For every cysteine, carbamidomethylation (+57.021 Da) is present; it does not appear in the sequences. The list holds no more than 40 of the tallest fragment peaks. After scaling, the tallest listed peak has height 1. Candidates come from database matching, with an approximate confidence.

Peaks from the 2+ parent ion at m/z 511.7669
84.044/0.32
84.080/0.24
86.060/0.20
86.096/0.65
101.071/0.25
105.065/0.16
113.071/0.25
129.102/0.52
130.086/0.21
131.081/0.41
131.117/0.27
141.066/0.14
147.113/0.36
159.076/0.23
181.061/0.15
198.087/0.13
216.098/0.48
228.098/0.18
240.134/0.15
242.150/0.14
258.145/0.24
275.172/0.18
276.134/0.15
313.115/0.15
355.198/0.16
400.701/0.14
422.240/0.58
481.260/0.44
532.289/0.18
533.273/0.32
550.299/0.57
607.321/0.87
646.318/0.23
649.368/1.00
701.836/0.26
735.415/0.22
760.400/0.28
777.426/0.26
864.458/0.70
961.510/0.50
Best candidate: GTSQVQFQK (almost certain, 99%)
Modifications: none
Elemental formula: C44H71N13O15
Calculated monoisotopic mass: 1021.5193 Da
Bonds covered: 7 of 8
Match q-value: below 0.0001
Species: Pisum sativum
Stretches of unproven order: G1-T2
Peak annotations:
mz,ion
84.044,immonium Q-17
84.080,immonium K-17
101.071,immonium Q
129.102,y1-18
130.086,y1-17
131.081,a2
141.066,b2-18
147.113,y1
159.076,b2
198.087,internal SQ-18
216.098,internal SQ
228.098,b3-18
258.145,y2-17
275.172,y2
276.134,internal QF
422.240,y3
532.289,y4-18
533.273,y4-17
550.299,y4
649.368,y5
760.400,y6-17
777.426,y6
864.458,y7

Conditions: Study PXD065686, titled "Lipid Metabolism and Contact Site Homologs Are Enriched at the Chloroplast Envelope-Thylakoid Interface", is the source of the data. Source organism: Lathyrus oleraceus. Sample conditions: material: chloroplast membrane fraction; extract: sucrose gradient membrane fraction, in-gel tryptic digest. Proteins were digested with trypsin. Instrument | Orbitrap Eclipse.